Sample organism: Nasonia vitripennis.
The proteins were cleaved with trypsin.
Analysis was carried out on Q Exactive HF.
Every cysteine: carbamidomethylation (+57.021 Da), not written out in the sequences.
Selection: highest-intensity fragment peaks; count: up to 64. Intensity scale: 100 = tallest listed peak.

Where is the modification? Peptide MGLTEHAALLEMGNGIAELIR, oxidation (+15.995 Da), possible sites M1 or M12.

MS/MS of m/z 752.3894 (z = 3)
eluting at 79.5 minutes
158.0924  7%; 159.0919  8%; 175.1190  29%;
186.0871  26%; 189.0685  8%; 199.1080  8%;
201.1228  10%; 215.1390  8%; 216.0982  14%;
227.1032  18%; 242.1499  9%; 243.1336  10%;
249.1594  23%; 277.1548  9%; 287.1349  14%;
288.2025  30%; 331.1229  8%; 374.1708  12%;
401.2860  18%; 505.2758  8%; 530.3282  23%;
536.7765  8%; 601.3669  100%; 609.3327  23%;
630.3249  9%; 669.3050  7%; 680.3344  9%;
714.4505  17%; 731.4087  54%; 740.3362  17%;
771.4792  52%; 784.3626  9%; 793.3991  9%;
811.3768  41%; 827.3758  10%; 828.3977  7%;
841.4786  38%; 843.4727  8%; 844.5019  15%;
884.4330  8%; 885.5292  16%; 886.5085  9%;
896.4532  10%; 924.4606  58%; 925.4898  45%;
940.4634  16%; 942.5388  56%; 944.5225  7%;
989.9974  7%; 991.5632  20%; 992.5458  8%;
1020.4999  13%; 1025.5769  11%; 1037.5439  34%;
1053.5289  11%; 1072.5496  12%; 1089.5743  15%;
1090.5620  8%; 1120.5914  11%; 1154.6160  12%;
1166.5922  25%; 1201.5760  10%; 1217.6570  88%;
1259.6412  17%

The modification is assigned to M12: MGLTEHAALLEM(ox)GNGIAELIR. The observation of b8 at 811.3768, b9 at 924.4606 and b10 at 1037.5439 is consistent with M12 and inconsistent with M1.

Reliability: very high
Interpreted peaks: 158.0924 -> y1-NH3 | 175.1190 -> y1 | 189.0685 -> b2 | 215.1390 -> int(LT) | 242.1499 -> int(GIA) | 243.1336 -> int(LE) | 288.2025 -> y2 | 401.2860 -> y3 | 530.3282 -> y4 | 536.7765 -> y10-NH3++ | 601.3669 -> y5 | 669.3050 -> b6 | 714.4505 -> y6 | 740.3362 -> b7 | 771.4792 -> y7 | 811.3768 -> b8 | 924.4606 -> b9 | 942.5388 -> y9 | 1025.5769 -> y10-CH4SO | 1037.5439 -> b10 | 1072.5496 -> y10-NH3 | 1089.5743 -> y10 | 1154.6160 -> y11-CH4SO | 1166.5922 -> b11 | 1201.5760 -> y11-NH3